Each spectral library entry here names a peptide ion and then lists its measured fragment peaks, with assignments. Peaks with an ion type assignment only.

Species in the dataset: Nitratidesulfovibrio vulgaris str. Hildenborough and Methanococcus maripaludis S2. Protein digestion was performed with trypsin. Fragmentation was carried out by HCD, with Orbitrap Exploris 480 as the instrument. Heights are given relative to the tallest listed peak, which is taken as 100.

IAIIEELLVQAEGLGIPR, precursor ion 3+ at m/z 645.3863
102.055	60	immonium E
157.133	35	a(2)
185.130	48	b(2)
272.173	70	y(2)
442.279	92	y(4)
485.263	35	internal IIEE
555.367	40	y(5)
612.388	100	y(6)
669.389	68	b(6)
741.430	79	y(7)
782.461	56	b(7)
812.464	89	y(8)
940.527	73	y(9)
994.629	32	b(9)
1039.596	32	y(10)
Reliability: 99%

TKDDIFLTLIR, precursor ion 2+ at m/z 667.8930
120.081	4	immonium F
175.121	8	y(1)
212.140	6	b(2)-18
230.151	20	b(2)
244.133	2	internal KD
271.180	1	y(2)-17
288.207	2	y(2)
327.168	4	b(3)-18
344.148	2	internal DDI
345.178	10	b(3)
359.159	1	internal KDD
401.290	4	y(3)
442.199	3	b(4)-18
460.206	14	b(4)
472.241	1	internal KDDI
502.338	12	y(4)
545.296	6	a(5)
555.283	3	b(5)-18
573.289	7	b(5)
608.855	2	y(10)-17^2+
615.422	17	y(5)
617.367	15	y(10)^2+
658.886	5	p-18^2+
762.491	57	y(6)
833.446	2	b(7)
875.576	22	y(7)
934.496	1	b(8)
990.603	28	y(8)
1105.629	100	y(9)
Reliability: 99%

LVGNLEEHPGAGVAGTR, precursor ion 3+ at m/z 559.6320
110.072	26	immonium H
175.120	15	y(1)
185.165	56	a(2)
213.161	14	b(2)
393.220	6	y(9)^2+
404.228	4	y(4)
452.743	5	y(10)-18^2+
461.750	10	y(10)^2+
526.266	8	y(11)^2+
581.789	4	y(12)-18^2+
590.794	7	y(12)^2+
647.332	10	y(13)^2+
688.378	10	y(8)
704.356	8	y(14)^2+
724.356	12	y(15)-17^2+
732.866	100	y(15)^2+
782.402	18	y(16)^2+
785.429	83	y(9)
922.489	16	y(10)
971.492	5	b(9)-18
1051.533	7	y(11)
1180.571	5	y(12)
Reliability: 99%

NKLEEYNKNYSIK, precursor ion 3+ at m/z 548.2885
129.102	100	y(1)-18
130.087	13	y(1)-17
136.076	26	immonium Y
147.113	26	y(1)
226.119	16	b(2)-17
242.188	5	y(2)-18
243.144	8	b(2)
356.229	5	b(3)
515.266	6	y(8)^2+
542.610	14	p-17^3+
579.795	4	y(9)^2+
614.315	6	b(5)
635.312	8	y(10)-18^2+
644.312	13	y(10)^2+
692.330	14	b(11)^2+
700.857	29	y(11)^2+
752.436	6	y(6)
866.474	7	y(7)
1029.536	5	y(8)
Reliability: 99%

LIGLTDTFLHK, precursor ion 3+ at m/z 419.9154
110.072	12	immonium H
120.081	9	immonium F
129.102	5	y(1)-18
130.086	6	y(1)-17
143.118	90	internal IG-28
147.113	12	y(1)
171.113	35	internal IG
187.145	3	internal LT-28
189.088	4	internal TD-28
199.181	100	a(2)
215.140	2	internal LT
217.082	7	internal TD
227.177	12	b(2)
251.150	6	internal LH
254.151	3	internal GLT-18
266.162	12	y(2)-18
272.160	8	internal GLT
284.170	30	y(2)
323.192	3	y(5)^2+
380.705	3	y(6)^2+
387.189	3	internal GLTD
397.257	16	y(3)
422.224	14	y(7)-18^2+
431.228	30	y(7)^2+
465.201	3	internal TDTF
478.763	2	y(8)-18^2+
487.771	9	y(8)^2+
499.270	5	internal TFLH
507.277	17	y(9)-18^2+
516.281	24	y(9)^2+
544.326	16	y(4)
572.823	6	y(10)^2+
627.362	3	y(5)-18
645.375	34	y(5)
742.388	5	y(6)-18
760.401	44	y(6)
843.440	12	y(7)-18
861.450	92	y(7)
974.534	5	y(8)
1013.546	3	y(9)-18
1031.556	18	y(9)
Reliability: 99%